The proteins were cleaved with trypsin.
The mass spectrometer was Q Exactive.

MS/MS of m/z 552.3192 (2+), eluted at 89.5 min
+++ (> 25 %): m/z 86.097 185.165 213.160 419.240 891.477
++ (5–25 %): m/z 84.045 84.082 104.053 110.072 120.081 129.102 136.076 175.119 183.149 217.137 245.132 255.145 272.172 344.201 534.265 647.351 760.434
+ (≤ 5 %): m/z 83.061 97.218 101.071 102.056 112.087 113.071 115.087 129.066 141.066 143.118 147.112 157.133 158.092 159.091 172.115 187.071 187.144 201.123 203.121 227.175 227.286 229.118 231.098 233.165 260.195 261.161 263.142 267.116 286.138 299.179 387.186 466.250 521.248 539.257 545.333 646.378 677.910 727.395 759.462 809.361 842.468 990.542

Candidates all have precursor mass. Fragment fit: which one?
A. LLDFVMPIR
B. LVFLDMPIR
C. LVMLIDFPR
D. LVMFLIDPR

Which one? C, LVMLIDFPR. Matched b and y fragment ions: 3 for A, 4 for B, 10 for C and 7 for D.

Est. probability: 99%
Fragment matches:
175.119  y1 +R
272.172  y2 +P
419.240  y3 +F
534.265  y4 +D
647.351  y5 +I
760.434  y6 +L
891.477  y7 +M
990.542  y8 +V
213.160  b2 +LV
344.201  b3 +M
158.092  y1-NH3
255.145  y2-NH3
185.165  a2
201.123  internal-ID-CO
217.137  internal-ML-CO
227.175  internal-LI
229.118  internal-ID
245.132  internal-ML
86.097  immonium L/I
104.053  immonium M
112.087  immonium R-NH3
120.081  immonium F